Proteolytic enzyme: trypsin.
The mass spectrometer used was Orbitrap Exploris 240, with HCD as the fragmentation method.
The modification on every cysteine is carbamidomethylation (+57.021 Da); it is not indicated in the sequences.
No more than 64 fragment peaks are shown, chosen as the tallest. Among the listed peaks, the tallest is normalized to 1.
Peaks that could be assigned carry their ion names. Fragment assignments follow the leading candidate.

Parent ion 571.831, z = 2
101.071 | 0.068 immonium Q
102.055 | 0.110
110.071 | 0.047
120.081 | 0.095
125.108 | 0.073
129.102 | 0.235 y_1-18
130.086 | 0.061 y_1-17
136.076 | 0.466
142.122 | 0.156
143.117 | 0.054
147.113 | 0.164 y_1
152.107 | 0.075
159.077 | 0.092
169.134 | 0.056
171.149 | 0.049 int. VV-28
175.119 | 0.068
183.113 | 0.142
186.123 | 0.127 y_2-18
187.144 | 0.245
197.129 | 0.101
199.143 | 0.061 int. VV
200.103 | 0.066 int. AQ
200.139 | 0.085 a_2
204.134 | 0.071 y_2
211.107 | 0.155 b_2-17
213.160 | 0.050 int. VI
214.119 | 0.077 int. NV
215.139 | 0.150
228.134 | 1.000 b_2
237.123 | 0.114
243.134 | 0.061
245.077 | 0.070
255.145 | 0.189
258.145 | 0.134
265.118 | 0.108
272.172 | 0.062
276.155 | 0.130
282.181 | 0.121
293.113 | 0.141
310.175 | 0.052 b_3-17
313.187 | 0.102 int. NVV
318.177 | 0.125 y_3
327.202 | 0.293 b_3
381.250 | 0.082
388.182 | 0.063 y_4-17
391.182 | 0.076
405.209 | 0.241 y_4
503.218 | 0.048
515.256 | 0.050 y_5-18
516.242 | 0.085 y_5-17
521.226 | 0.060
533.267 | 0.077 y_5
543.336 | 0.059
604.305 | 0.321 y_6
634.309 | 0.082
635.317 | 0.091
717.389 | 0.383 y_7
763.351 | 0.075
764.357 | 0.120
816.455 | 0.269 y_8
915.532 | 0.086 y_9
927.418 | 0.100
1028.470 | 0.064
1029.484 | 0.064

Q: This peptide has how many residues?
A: The peptide is 11 residues long.

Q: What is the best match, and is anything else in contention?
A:
- LNVVIAQSNGK, 0.99

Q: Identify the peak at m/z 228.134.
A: Peak at m/z 228.134, assigned b_2: the first 2 residues (LN), charge 1+.

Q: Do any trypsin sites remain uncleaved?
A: Count: 0.

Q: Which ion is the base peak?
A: The annotation at m/z 228.134 is b_2, which stands for the first 2 residues (LN), charge 1+.